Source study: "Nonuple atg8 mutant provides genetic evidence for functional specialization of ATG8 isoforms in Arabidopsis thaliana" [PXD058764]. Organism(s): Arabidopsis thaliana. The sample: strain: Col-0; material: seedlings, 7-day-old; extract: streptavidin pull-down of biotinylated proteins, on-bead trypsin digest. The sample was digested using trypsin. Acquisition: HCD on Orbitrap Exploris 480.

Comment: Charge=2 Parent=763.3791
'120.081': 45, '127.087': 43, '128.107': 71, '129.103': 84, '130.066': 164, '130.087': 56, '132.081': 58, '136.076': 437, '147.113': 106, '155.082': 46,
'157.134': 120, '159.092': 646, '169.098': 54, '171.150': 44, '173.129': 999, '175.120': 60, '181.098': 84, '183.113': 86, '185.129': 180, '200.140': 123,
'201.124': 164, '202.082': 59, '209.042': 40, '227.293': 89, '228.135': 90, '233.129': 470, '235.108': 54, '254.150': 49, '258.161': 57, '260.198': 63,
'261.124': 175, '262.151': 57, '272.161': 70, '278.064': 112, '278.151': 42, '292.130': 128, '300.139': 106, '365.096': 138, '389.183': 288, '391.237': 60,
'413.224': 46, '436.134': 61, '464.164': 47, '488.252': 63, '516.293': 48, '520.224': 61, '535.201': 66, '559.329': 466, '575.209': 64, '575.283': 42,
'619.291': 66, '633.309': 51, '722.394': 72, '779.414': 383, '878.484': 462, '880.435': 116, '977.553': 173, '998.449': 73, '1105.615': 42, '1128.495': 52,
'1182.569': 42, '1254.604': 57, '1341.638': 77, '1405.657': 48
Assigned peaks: [(147.113, "y1"), (260.198, "y2"), (391.237, "y3"), (559.329, "y5"), (722.394, "y6"), (779.414, "y7"), (878.484, "y8"), (977.553, "y9"), (1105.615, "y10"), (1254.604, "y11"), (1341.638, "y12"), (185.129, "b2"), (272.161, "b3"), (129.103, "y1-H2O"), (130.087, "y1-NH3"), (619.291, "y11-NH3++"), (254.150, "b3-H2O"), (157.134, "a2"), (300.139, "int PAM"), (365.096, "int SC(+45.99)Q"), (389.183, "int GYPA"), (413.224, "int PAMI"), (436.134, "int ASC(+45.99)Q"), (464.164, "int SC(+45.99)QV"), (136.076, "imm. Y")]
Best match: IASC(+45.99)QVVGYPAMIK [99%]
Mods: methylthio (MMTS) blocking on C4 | Monoisotopic mass: 1524.7503 Da | Backbone bonds with an ion: 11 of 13 | Specificity: one end was not made by the enzyme | Stretches of unproven order: I1-A2, P10-A11